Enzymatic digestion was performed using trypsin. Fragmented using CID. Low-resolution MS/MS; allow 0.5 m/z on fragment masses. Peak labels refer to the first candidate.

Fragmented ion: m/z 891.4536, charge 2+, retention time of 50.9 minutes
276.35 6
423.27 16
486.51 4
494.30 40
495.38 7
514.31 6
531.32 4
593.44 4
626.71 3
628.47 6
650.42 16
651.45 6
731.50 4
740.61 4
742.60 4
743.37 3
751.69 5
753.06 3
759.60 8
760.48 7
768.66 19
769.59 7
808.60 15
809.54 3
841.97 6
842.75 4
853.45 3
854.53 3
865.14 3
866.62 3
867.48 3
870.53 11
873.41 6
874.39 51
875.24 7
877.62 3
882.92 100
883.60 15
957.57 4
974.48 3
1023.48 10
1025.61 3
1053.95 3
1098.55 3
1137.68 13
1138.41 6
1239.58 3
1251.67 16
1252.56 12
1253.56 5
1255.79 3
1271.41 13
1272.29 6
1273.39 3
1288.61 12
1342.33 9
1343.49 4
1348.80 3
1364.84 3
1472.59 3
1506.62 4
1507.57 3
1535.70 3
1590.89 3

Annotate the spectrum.
423.27 -> y3 +FTR, 494.30 -> y4 +A, 593.44 -> y5 +V, 650.42 -> y6 +G, 808.60 -> y8 +GT, 1023.48 -> y10 +QS, 1137.68 -> y11 +N, 1251.67 -> y12 +N, 1364.84 -> y13 +L, 1535.70 -> y15 +GN, 768.66 -> y15 2+, 841.97 -> y16 2+ +F, 531.32 -> b5, 974.48 -> b9, 1288.61 -> b13, 1506.62 -> b15 +AF, 877.62 -> y9-H2O, 514.31 -> b5-NH3, 628.47 -> b6-NH3, 742.60 -> b7-NH3, 870.53 -> b8-NH3, 957.57 -> b9-NH3, 1590.89 -> b16-NH3, 731.50 -> a7, 759.60 -> b7 or y15-H2O 2+, 882.92 -> precursor-H2O 2+, 495.38 -> y4 M+1, 651.45 -> y6 M+1, 809.54 -> y8 M+1, 1252.56 -> y12 M+1, 1507.57 -> b15 M+1

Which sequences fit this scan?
{"VFGNLNNQSGTGVAFTR": "almost certain, 99%"}